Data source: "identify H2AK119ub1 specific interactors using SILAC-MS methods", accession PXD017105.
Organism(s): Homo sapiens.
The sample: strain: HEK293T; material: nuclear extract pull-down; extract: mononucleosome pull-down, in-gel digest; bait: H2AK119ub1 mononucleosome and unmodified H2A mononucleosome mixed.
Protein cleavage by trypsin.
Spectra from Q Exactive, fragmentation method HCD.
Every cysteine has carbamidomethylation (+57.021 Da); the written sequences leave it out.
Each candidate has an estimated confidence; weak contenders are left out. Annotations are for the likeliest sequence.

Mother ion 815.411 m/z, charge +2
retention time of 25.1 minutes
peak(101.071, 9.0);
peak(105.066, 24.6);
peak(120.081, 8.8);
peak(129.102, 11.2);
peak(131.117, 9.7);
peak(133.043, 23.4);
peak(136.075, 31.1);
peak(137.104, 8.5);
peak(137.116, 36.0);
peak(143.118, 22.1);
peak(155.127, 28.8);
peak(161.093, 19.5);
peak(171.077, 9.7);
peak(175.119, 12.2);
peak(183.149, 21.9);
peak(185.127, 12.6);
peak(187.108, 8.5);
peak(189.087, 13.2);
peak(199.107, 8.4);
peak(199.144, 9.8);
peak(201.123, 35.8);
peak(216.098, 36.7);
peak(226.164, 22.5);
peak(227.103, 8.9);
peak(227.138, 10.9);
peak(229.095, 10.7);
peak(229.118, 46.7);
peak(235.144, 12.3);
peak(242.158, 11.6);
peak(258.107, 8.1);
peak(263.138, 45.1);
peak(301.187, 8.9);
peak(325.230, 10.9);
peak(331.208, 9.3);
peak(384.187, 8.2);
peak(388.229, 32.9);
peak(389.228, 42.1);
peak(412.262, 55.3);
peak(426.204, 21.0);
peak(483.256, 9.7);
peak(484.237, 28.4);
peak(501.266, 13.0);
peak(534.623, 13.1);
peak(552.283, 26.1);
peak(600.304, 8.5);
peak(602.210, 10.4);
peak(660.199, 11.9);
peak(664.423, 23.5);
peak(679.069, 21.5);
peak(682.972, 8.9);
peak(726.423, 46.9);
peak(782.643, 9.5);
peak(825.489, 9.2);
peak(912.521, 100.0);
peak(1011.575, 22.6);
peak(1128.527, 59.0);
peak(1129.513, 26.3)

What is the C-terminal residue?
K (lysine).

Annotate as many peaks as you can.
912.521 y9
412.262 y4
726.423 y7
137.116 y1-18
155.127 y1
226.164 y2
161.093 a2
189.087 b2
325.230 y3
171.077 b2-18
825.489 y8
258.107 b3-18

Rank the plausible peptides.
1) TSSDNNVSVTNVSVAK[+8.0142] (near certain)

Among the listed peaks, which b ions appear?
b2.

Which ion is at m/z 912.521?
Ion: y9. m/z: 912.521. Corresponds to the last 9 residues (SVTNVSVAK), charge 1+.